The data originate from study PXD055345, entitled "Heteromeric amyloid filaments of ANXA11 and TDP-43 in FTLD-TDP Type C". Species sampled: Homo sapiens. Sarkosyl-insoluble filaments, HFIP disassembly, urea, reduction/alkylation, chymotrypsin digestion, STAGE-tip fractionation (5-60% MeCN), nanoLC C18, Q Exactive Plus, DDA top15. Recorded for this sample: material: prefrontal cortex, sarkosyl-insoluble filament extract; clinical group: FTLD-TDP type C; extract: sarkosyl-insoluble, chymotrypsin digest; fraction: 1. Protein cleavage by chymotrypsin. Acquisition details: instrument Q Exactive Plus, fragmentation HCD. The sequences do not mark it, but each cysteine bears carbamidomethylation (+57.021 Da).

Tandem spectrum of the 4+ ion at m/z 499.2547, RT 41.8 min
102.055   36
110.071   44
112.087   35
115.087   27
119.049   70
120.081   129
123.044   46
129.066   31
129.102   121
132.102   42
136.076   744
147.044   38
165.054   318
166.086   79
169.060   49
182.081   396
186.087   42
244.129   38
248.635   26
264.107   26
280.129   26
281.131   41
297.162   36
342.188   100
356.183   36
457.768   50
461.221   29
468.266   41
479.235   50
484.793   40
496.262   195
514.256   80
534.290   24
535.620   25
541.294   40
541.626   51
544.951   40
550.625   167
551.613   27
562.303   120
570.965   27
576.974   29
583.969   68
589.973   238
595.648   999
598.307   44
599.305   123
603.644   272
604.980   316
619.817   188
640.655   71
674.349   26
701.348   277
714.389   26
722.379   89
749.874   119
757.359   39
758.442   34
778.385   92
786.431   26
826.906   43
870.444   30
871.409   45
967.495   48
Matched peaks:
* 112.087 = R-NH3 immonium
* 136.076 = Y immonium
* 169.060 = b2-NH3
* 182.081 = y1
* 186.087 = b2
* 248.635 = b5 2+
* 297.162 = b6 2+
* 342.188 = b3
* 468.266 = a5
* 479.235 = b5-NH3
* 496.262 = b5
* 514.256 = b9 2+
* 550.625 = b16 3+
* 551.613 = y15 3+
* 562.303 = y10 2+
* 603.644 = y16 3+
* 604.980 = b17 3+
* 619.817 = y11 2+
* 701.348 = y12 2+
* 749.874 = y13 2+
* 757.359 = y7
* 778.385 = y14 2+
* 826.906 = y15 2+
* 870.444 = y8
* 871.409 = b8
* 967.495 = y9
Candidate: GQRPGPYDRPIGGR[+28.0313]GGYY
Reliability: 0.80
Precursor neutral mass: 1992.990 Da